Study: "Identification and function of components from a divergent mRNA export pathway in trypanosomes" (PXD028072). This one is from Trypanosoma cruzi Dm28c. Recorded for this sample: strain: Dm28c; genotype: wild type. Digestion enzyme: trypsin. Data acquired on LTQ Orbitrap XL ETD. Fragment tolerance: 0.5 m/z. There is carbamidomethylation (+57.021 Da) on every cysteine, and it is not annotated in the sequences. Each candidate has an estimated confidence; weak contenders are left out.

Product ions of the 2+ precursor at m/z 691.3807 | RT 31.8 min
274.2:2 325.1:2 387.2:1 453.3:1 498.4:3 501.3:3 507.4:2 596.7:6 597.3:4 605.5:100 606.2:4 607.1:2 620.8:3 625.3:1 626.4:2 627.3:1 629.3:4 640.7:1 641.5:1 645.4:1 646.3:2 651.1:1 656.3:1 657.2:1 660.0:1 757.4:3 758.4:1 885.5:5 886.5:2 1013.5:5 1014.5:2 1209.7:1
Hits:
1. TAPVQQQQNIVR (confident)
Monoisotopic mass: 1380.7474 Da
Precursor error: -0.4 ppm
Explained intensity: 80%
Bonds covered: 8 of 11
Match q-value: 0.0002
Organism: Trypanosoma cruzi
Explained peaks: 274.2 y2, 387.2 y3, 501.3 y4, 507.4 y8++, 597.3 a6, 605.5 y10++, 625.3 b6, 629.3 y5, 757.4 y6, 758.4 y6 isotope, 885.5 y7, 886.5 y7 isotope, 1013.5 y8, 1014.5 y8 isotope